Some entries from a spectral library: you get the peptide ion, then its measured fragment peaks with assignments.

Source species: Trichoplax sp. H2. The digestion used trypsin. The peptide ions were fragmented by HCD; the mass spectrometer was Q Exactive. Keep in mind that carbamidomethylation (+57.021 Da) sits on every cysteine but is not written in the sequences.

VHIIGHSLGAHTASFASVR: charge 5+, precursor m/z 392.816
- m=361.217 i=1000 "y(3)"
- m=175.118 i=591 "y(1)"
- m=237.133 i=511 "b(2)"
- m=274.185 i=275 "y(2)"
- m=159.112 i=230 "internal SV-CO"
- m=455.243 i=220
- m=220.107 i=209
- m=432.252 i=199 "y(4)"
- m=166.060 i=179
- m=402.555 i=144
- m=350.215 i=131 "b(3)"
- m=414.243 i=126 "y(4)-H2O"
- m=158.091 i=73 "y(1)-NH3"
- m=375.534 i=68
- m=408.892 i=68 "b(12)³⁺ isotope"
- m=564.297 i=67
- m=329.193 i=65 "b(6)²⁺"
- m=449.239 i=59
- m=488.278 i=55
- m=251.148 i=54 "internal HI"
- m=408.559 i=53 "b(12)³⁺"
- m=416.216 i=52
- m=422.219 i=52
- m=364.232 i=51 "internal HII"
- m=173.127 i=51
- m=187.105 i=50 "internal SV"
- m=209.139 i=50 "a(2)"
- m=365.544 i=48
- m=507.756 i=43
- m=369.866 i=43
- m=682.364 i=42 "b(14)-H2O²⁺"
- m=326.181 i=41
- m=461.248 i=40 "b(14)³⁺"
- m=478.314 i=39
- m=242.112 i=36
- m=365.230 i=34
- m=199.180 i=33
- m=257.201 i=30
- m=207.112 i=30
- m=164.117 i=29
Estimated confidence: 0.99

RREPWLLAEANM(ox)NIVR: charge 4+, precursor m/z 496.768
- m=200.138 i=1000
- m=577.316 i=873
- m=598.289 i=411
- m=228.133 i=368
- m=576.317 i=342 "b(9)²⁺"
- m=175.118 i=316 "y(1)"
- m=506.229 i=298
- m=258.143 i=283
- m=690.400 i=281
- m=562.766 i=280
- m=147.112 i=270
- m=276.154 i=268
- m=490.285 i=247
- m=284.159 i=240
- m=389.238 i=230
- m=274.186 i=217 "y(2)"
- m=968.436 i=216
- m=215.137 i=204
- m=524.268 i=174
- m=548.773 i=161
- m=511.795 i=159 "b(8)²⁺"
- m=501.313 i=153 "y(4)"
- m=187.143 i=153
- m=183.112 i=145
- m=476.278 i=139 "b(7)²⁺"
- m=387.269 i=139 "y(3)"
- m=155.117 i=130
- m=668.858 i=129 "b(11)²⁺"
- m=473.917 i=121
- m=173.127 i=116
- m=897.414 i=116
- m=584.291 i=115
- m=240.133 i=109
- m=611.837 i=104 "b(10)²⁺"
- m=541.749 i=95
- m=201.122 i=60
- m=143.117 i=59
- m=476.773 i=59
- m=599.303 i=56
- m=359.172 i=56
Estimated confidence: 0.99

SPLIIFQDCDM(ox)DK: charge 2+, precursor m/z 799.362
- m=298.175 i=1000 "b(3)"
- m=411.261 i=422 "b(4)"
- m=1187.468 i=371 "y(9)"
- m=1074.383 i=330 "y(8)"
- m=226.118 i=324
- m=185.092 i=301 "b(2)"
- m=383.264 i=245 "a(4)"
- m=1123.467 i=208 "y(9)-CH4SO"
- m=157.097 i=205 "a(2)"
- m=211.144 i=177 "internal PL"
- m=280.165 i=175 "b(3)-H2O"
- m=115.087 i=167
- m=227.066 i=158
- m=1010.384 i=156 "y(8)-CH4SO"
- m=524.343 i=146 "b(5)"
- m=298.103 i=125
- m=219.115 i=123
- m=272.172 i=114
- m=227.174 i=114 "internal LI"
- m=199.180 i=112 "internal LI-CO"
- m=157.133 i=109
- m=650.836 i=107
- m=684.231 i=104 "y(5)"
- m=324.227 i=103 "internal PLI"
- m=147.112 i=96 "y(1)"
- m=1300.571 i=92
- m=120.080 i=89 "imm(F)"
- m=183.149 i=88 "internal PL-CO"
- m=1236.561 i=88 "y(10)-CH4SO"
- m=198.124 i=80
- m=185.164 i=78
- m=409.174 i=78 "y(3)"
- m=910.293 i=75 "y(7)-NH3"
- m=427.145 i=71
- m=927.315 i=70 "y(7)"
- m=129.102 i=69 "y(1)-H2O"
- m=201.122 i=66
- m=185.128 i=66
- m=247.110 i=63
- m=244.092 i=58 "internal QD"
Estimated confidence: 0.99

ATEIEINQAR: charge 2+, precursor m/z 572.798
- m=129.102 i=1000
- m=86.097 i=804 "imm(L/I)"
- m=131.081 i=724
- m=159.076 i=448
- m=730.383 i=409 "y(6)"
- m=84.081 i=397
- m=284.124 i=318 "b(3)-H2O"
- m=258.144 i=296
- m=155.081 i=279 "b(2)-H2O"
- m=601.341 i=235 "y(5)"
- m=84.045 i=212 "imm(E-H2O)"
- m=102.055 i=201 "imm(E)"
- m=185.165 i=196
- m=175.119 i=182 "y(1)"
- m=488.256 i=177 "y(4)"
- m=843.467 i=167 "y(7)"
- m=147.113 i=164
- m=173.092 i=156 "b(2)"
- m=101.071 i=154 "imm(Q)"
- m=187.144 i=152
- m=215.139 i=151
- m=656.374 i=144
- m=302.134 i=143 "b(3)"
- m=145.097 i=140 "a(2)"
- m=130.086 i=127
- m=543.288 i=127
- m=663.844 i=116
- m=87.056 i=110 "imm(N)"
- m=197.128 i=102
- m=213.123 i=99
- m=100.076 i=95
- m=657.360 i=91
- m=729.398 i=88
- m=672.855 i=86
- m=243.134 i=85
- m=242.149 i=85
- m=261.155 i=83
- m=131.118 i=83
- m=830.459 i=82
- m=96.756 i=80
Estimated confidence: 0.90

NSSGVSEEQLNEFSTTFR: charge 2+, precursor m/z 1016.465
- m=300.155 i=1000
- m=171.113 i=844
- m=143.118 i=658
- m=1618.808 i=402
- m=1132.598 i=297
- m=1114.563 i=262 "y(9)"
- m=777.408 i=246
- m=1004.535 i=220
- m=776.415 i=214
- m=1587.729 i=211 "y(13)"
- m=1001.463 i=199 "y(8)"
- m=866.449 i=194
- m=147.113 i=176
- m=246.181 i=171
- m=1231.669 i=155
- m=328.124 i=150 "b(4)-H2O"
- m=1345.699 i=139
- m=1131.596 i=139
- m=676.362 i=138
- m=202.082 i=135 "b(2)"
- m=460.275 i=129
- m=1242.614 i=125 "y(10)"
- m=1371.641 i=124 "y(11)"
- m=890.497 i=122
- m=758.387 i=121 "y(6)"
- m=611.313 i=120 "y(5)"
- m=1003.548 i=113
- m=215.138 i=106
- m=345.248 i=106
- m=575.311 i=106
- m=197.127 i=105
- m=413.238 i=96
- m=346.134 i=93 "b(4)"
- m=1503.769 i=87
- m=675.365 i=86
- m=1446.760 i=85
- m=1500.699 i=84 "y(12)"
- m=889.494 i=81
- m=887.427 i=79 "y(7)"
- m=385.244 i=78
Estimated confidence: 0.99